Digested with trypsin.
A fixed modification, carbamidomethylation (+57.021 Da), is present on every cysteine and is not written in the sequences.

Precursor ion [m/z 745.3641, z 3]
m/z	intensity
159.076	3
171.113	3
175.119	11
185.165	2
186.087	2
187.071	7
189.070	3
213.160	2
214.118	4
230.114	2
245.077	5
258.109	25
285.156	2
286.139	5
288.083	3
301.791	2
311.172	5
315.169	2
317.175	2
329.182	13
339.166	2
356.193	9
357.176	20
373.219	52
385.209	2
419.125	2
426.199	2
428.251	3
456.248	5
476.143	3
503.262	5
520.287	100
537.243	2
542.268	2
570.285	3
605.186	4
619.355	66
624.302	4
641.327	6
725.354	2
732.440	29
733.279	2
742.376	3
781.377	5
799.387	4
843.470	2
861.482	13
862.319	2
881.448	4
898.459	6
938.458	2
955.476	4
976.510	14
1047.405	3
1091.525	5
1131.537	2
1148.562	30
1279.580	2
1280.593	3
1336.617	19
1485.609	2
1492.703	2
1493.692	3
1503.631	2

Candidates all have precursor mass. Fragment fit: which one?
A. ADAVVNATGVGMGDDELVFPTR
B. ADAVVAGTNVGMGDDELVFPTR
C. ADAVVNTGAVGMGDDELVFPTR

ADAVVNATGVGMGDDELVFPTR, listed as A.

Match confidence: 0.99
Fragment matches: 159.076 (a2), 171.113 (int AV), 175.119 (y1), 185.165 (int LV-28), 186.087 (int NA), 187.071 (b2), 189.070 (int GM), 213.160 (int LV), 214.118 (int VN), 230.114 (a3), 245.077 (int DE), 258.109 (b3), 285.156 (int VNA), 286.139 (int DAV), 288.083 (int GDD), 315.169 (int TGVG), 329.182 (a4), 339.166 (b4-18), 356.193 (y3-17), 357.176 (b4), 373.219 (y3), 385.209 (int DAVV), 419.125 (int MGDD), 428.251 (a5), 456.248 (b5), 503.262 (y4-17), 520.287 (y4), 570.285 (b6), 619.355 (y5), 624.302 (b7-17), 641.327 (b7), 725.354 (b8-17), 732.440 (y6), 742.376 (b8), 781.377 (b9-18), 799.387 (b9), 843.470 (y7-18), 861.482 (y7), 881.448 (b10-17), 898.459 (b10), 938.458 (b11-17), 955.476 (b11), 976.510 (y8), 1091.525 (y9), 1131.537 (y10-17), 1148.562 (y10), 1279.580 (y11), 1280.593 (y11+i), 1336.617 (y12), 1485.609 (b16-17), 1492.703 (y14)